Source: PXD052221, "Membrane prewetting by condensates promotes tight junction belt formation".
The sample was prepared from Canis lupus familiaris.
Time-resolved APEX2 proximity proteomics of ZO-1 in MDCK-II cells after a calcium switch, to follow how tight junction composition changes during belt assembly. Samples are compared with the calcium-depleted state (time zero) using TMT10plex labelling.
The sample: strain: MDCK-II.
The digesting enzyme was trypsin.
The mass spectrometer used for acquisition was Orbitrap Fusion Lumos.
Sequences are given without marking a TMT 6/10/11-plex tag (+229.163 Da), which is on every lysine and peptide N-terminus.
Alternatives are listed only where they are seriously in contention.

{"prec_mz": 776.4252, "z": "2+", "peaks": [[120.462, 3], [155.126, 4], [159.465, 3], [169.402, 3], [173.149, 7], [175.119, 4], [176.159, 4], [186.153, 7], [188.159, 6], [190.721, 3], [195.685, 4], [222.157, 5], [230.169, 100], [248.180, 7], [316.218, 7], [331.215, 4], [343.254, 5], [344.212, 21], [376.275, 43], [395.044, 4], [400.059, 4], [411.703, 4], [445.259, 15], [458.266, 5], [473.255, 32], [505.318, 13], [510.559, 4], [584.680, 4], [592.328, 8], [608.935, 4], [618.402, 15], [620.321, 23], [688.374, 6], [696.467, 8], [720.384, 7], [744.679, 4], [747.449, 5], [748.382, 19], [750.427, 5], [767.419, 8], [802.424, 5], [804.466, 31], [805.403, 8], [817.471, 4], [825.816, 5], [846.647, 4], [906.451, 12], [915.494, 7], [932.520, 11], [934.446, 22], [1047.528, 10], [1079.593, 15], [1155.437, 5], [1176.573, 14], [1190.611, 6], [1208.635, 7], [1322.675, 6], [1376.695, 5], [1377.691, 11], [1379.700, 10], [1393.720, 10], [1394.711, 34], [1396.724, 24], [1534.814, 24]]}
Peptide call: NEFQGELEK 99%
Chemical formula: C63[13C]8H112N14[15N]2O22; Monoisotopic mass: 1550.8346 Da; Mass error: +0.8 ppm; Bond coverage: 8 of 8; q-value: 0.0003; From protein: Golgi membrane protein 1 (GOLM1, A0A8P0N4I4); Protein's organism: Canis lupus
Annotated peaks: cleaved tag at 230.169 | y1 at 376.275 | b2 at 473.255 | y5 at 804.466 | b3 at 620.321 | b6 at 934.446 | b1 at 344.212 | b4 at 748.382 | y7 at 1079.593 | y3 at 618.402 | a2 at 445.259 | b8 at 1176.573 | y2 at 505.318 | a6 at 906.451 | y6 at 932.520 | b7 at 1047.528 | prec-H2O++ at 767.419 | a3 at 592.328 | b5 at 805.403 | a4 at 720.384 | y8 at 1208.635 | a1 at 316.218 | y6-NH3 at 915.494 | y4 at 747.449